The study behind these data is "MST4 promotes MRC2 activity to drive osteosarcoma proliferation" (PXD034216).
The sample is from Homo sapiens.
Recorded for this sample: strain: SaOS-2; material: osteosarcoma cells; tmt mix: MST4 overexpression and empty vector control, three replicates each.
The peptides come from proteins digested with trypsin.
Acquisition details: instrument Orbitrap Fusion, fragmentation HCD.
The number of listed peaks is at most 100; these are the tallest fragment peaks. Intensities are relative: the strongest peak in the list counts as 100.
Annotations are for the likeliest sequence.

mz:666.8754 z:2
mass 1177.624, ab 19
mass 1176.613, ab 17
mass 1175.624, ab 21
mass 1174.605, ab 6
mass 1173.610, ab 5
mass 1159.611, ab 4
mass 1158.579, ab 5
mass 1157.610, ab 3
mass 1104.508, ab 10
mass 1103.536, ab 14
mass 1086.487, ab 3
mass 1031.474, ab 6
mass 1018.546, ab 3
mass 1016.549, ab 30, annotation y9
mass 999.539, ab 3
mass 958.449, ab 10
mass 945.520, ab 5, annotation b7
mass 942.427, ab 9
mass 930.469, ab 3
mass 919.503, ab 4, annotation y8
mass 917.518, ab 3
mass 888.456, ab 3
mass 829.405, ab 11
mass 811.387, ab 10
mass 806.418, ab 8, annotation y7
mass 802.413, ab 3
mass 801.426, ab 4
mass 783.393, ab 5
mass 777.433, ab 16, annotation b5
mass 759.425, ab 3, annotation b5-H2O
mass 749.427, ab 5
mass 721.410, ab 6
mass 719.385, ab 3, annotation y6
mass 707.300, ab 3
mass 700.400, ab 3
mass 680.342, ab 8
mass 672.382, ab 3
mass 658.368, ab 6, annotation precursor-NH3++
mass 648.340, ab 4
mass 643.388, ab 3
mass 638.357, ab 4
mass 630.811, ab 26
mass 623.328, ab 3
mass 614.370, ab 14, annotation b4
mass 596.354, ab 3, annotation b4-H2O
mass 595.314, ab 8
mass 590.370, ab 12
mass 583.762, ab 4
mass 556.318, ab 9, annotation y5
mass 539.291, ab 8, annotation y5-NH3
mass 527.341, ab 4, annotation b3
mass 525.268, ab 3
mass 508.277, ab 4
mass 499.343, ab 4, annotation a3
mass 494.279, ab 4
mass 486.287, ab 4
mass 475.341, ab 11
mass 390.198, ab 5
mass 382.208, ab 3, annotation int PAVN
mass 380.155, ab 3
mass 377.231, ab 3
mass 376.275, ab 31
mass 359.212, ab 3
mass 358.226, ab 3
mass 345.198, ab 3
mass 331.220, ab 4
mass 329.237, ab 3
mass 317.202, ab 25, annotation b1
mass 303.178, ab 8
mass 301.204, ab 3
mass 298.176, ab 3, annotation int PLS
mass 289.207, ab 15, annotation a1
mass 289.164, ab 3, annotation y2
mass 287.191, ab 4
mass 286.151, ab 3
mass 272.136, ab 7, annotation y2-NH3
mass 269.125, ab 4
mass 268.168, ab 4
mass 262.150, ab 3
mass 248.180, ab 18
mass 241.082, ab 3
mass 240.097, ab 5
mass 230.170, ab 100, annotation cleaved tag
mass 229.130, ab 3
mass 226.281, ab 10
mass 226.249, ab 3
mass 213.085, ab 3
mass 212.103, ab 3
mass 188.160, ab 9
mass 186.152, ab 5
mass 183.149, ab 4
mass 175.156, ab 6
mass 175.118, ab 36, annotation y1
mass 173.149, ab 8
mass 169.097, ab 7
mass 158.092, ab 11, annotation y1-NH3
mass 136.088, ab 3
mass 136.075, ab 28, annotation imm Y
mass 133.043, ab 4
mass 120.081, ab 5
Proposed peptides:
1) [+229.1629]-SPLSYPAVNR - near certain
Theoretical neutral mass: 1331.7400 Da; Error: -2.8 ppm; Backbone bonds with an ion: 8 of 9; Protein: Dedicator of cytokinesis protein 4 (DOCK4, Q8N1I0); Location: 1631-1640; Species: Homo sapiens; Residues whose order the peaks leave open: P6-A7